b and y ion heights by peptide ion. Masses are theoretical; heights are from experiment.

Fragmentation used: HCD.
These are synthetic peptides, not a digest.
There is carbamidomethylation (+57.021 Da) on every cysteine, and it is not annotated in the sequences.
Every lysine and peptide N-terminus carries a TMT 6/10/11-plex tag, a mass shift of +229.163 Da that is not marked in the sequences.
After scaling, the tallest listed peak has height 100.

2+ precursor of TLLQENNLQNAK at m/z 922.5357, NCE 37
444.302 -> I=100 b(2), 331.218 -> I=79 b(1), 557.386 -> I=75 b(3), 376.276 -> I=61 y(1), 561.356 -> I=54 y(3), 685.445 -> I=50 b(4), 447.313 -> I=47 y(2), 689.414 -> I=43 y(4)
1042.573 -> I=41 b(7), 814.487 -> I=34 b(5), 928.530 -> I=24 b(6), 802.498 -> I=22 y(5), 1030.584 -> I=21 y(7), 1155.657 -> I=21 b(8), 1159.627 -> I=20 y(8), 1287.685 -> I=17 y(9)
916.541 -> I=16 y(6), 1283.716 -> I=15 b(9), 1400.770 -> I=12 y(10), 1397.759 -> I=8 b(10), 1513.854 -> I=7 y(11), 1468.796 -> I=5 b(11)

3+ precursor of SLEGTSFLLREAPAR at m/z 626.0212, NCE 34
175.119 -> I=100 y(1), 851.472 -> I=88 b(14)(2+), 767.427 -> I=78 b(12)(2+), 414.246 -> I=58 y(4), 659.367 -> I=56 y(12)(2+), 731.909 -> I=42 b(11)(2+), 804.430 -> I=41 b(6), 543.289 -> I=36 y(5)
780.431 -> I=36 y(14)(2+), 559.329 -> I=34 b(3), 667.388 -> I=32 b(10)(2+), 616.350 -> I=29 b(4), 815.954 -> I=28 b(13)(2+), 951.498 -> I=27 b(7), 317.202 -> I=26 b(1), 343.209 -> I=23 y(3)
717.398 -> I=21 b(5), 723.889 -> I=21 y(13)(2+), 1064.583 -> I=16 b(8), 430.286 -> I=15 b(2), 350.198 -> I=11 y(6)(2+), 630.857 -> I=6 y(11)(2+), 699.390 -> I=6 y(6), 580.333 -> I=5 y(10)(2+)

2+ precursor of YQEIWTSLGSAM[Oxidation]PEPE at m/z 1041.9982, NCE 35
245.113 -> I=100 y(2), 763.419 -> I=30 b(4), 650.335 -> I=23 b(3), 949.498 -> I=13 b(5), 1050.546 -> I=10 b(6), 471.209 -> I=7 y(4), 1137.578 -> I=7 b(7), 521.292 -> I=6 b(2)
393.234 -> I=5 b(1), 148.060 -> I=3 y(1), 1250.662 -> I=3 b(8), 1307.683 -> I=3 b(9), 1394.715 -> I=3 b(10), 618.244 -> I=2 y(5), 1465.752 -> I=2 b(11)

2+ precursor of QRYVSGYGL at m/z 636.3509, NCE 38
189.123 -> I=100 y(2), 460.761 -> I=89 b(6)(2+), 570.804 -> I=86 b(8)(2+), 542.293 -> I=67 b(7)(2+), 132.102 -> I=57 y(1), 920.515 -> I=50 b(6), 432.250 -> I=27 b(5)(2+), 358.229 -> I=25 b(1)
388.734 -> I=23 b(4)(2+), 514.330 -> I=18 b(2), 352.187 -> I=17 y(3), 1083.578 -> I=15 b(7), 776.462 -> I=12 b(4), 914.473 -> I=12 y(8), 863.494 -> I=11 b(5), 1140.600 -> I=11 b(8)
677.393 -> I=9 b(3), 496.240 -> I=5 y(5)